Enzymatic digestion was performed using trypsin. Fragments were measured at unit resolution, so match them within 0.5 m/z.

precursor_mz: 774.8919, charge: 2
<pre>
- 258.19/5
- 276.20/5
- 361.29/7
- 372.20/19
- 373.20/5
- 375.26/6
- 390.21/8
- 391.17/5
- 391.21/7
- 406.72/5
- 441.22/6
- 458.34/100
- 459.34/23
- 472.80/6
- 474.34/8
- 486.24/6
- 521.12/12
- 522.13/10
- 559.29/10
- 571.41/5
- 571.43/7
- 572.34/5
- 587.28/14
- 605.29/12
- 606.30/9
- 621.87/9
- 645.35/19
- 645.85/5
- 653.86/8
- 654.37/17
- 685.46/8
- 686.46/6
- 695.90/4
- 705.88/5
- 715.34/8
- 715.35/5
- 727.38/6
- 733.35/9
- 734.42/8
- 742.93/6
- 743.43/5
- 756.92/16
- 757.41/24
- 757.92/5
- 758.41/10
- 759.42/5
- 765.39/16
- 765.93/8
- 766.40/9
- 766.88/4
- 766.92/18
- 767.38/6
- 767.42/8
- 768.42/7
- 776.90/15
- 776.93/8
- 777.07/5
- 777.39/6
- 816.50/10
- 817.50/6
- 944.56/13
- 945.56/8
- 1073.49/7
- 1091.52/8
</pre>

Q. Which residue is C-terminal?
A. Residue: lysine (K).

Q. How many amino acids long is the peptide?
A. Residues: 13.

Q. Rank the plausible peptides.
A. {"EIM[+15.9949]NTQMNIPTLK": "firm"}

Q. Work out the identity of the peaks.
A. y4 = 458.34, y4 isotope = 459.34, b3-18 = 372.20, b5-18 = 587.28, y8 = 944.56, b5 = 605.29, y7 = 816.50, b6 = 733.35, b6-18 = 715.34, y11^2+ = 653.86, b3 = 390.21, b9 = 1091.52, y6 = 685.46, y8 isotope = 945.56, prec-18^2+ = 765.93, y3 = 361.29, b9-18 = 1073.49, y5 = 571.43, b4-18 = 486.24, y4-17 = 441.22, y7 isotope = 817.50, y8^2+ = 472.80